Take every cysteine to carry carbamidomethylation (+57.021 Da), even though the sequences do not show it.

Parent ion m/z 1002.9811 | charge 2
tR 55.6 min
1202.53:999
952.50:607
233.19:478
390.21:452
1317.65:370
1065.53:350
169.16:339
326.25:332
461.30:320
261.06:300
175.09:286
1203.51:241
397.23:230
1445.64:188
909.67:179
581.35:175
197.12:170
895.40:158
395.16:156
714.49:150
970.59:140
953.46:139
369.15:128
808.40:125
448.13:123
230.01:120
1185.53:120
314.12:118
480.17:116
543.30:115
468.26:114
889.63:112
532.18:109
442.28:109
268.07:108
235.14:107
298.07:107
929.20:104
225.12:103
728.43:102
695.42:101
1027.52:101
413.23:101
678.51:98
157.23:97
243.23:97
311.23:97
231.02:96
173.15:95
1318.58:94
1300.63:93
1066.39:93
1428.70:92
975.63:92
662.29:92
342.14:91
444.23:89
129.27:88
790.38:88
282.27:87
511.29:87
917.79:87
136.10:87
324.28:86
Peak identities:
| m/z | ion |
|---|---|
| 1202.53 | y10 |
| 952.50 | y8 |
| 233.19 | a2 |
| 390.21 | b3 |
| 1317.65 | y11 |
| 1065.53 | y9 |
| 461.30 | b4 |
| 261.06 | b2 |
| 175.09 | y1 |
| 1203.51 | y10 iso1 |
| 1445.64 | y12 |
| 581.35 | y4 |
| 895.40 | y7 |
| 395.16 | y3 |
| 953.46 | y8 iso1 |
| 808.40 | y6 |
| 1185.53 | y10-NH3 |
| 532.18 | a5 |
| 695.42 | y5 |
| 1318.58 | y11 iso1 |
| 1300.63 | y11-NH3 |
| 1066.39 | y9 iso1 |
| 790.38 | y6-H2O |
| 136.10 | immonium Y |
Best match: M[+15.9949]IEAVQN[+0.9840]HIGSLNWGYR
Conf.: 0.95
Modified residues: oxidation on M1 and deamidation on N7
Molecular formula: C88H133N25O27S
Calculated monoisotopic mass: 2003.9523 Da
Precursor error: -2.3 ppm
Matched intensity: 56%
Order not fixed by the main ion series: M1-I2, G15-Y16

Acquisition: Source organism: Homo sapiens. Conditions of this sample: run type: fraction series; strain: HCCLM3; material: cultured cells; health: hepatocellular carcinoma; medium: DMEM with 10% fetal bovine serum; extract: whole-cell lysate tryptic peptides, high-pH reversed-phase fractionated; fraction: 6. Cleavage enzyme: trypsin. Acquired on Q Exactive HF with HCD. The fragment scans are low resolution (about ±0.5 m/z).